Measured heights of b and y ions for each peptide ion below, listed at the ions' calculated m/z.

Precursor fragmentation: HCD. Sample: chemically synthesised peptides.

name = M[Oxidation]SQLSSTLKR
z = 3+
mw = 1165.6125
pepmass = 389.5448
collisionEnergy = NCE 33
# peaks
175.119 : 73% = y_1
208.653 : 7% = y_3(2+)
235.075 : 7% = b_2
259.176 : 21% = y_4(2+)
302.692 : 25% = y_5(2+)
303.214 : 43% = y_2
346.208 : 79% = y_6(2+)
363.133 : 11% = b_3
402.751 : 34% = y_7(2+)
416.298 : 51% = y_3
476.217 : 3% = b_4
510.296 : 5% = y_9(2+)
517.346 : 51% = y_4
604.378 : 61% = y_5
691.410 : 100% = y_6
804.494 : 29% = y_7
END

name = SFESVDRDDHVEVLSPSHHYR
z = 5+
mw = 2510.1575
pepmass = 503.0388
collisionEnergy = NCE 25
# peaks
235.108 : 65% = b_2
238.124 : 12% = y_3(2+)
306.654 : 29% = y_4(2+)
338.182 : 6% = y_2
398.696 : 29% = y_6(2+)
442.212 : 29% = y_7(2+)
475.241 : 41% = y_3
487.585 : 12% = y_12(3+)
498.754 : 35% = y_8(2+)
525.927 : 53% = y_13(3+)
548.288 : 47% = y_9(2+)
612.300 : 24% = y_4
612.810 : 100% = y_10(2+)
662.344 : 29% = y_11(2+)
716.679 : 24% = y_18(3+)
796.385 : 29% = y_6
814.881 : 6% = b_14(2+)
883.417 : 18% = y_7
END

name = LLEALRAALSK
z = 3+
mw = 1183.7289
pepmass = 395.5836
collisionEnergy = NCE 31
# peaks
147.113 : 29% = y_1
227.175 : 17% = b_2
234.145 : 37% = y_2
347.229 : 6% = y_3
379.748 : 4% = y_7(2+)
415.266 : 24% = y_8(2+)
418.266 : 2% = y_4
479.788 : 100% = y_9(2+)
489.303 : 3% = y_5
536.330 : 71% = y_10(2+)
645.404 : 4% = y_6
758.488 : 5% = y_7
829.525 : 13% = y_8
838.515 : 14% = b_8
958.568 : 5% = y_9
END

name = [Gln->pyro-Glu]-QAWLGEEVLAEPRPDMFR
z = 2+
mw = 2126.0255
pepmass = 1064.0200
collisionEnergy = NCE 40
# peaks
175.119 : 65% = y_1
322.187 : 6% = y_2
369.156 : 76% = b_3
453.228 : 100% = y_3
482.240 : 44% = b_4
539.261 : 34% = b_5
559.774 : 6% = y_9(2+)
665.308 : 36% = y_5
665.850 : 10% = y_11(2+)
668.304 : 15% = b_6
730.372 : 7% = y_12(2+)
797.346 : 11% = b_7
896.415 : 4% = b_8
918.461 : 14% = y_7
1118.541 : 4% = y_9
1674.812 : 10% = b_15
END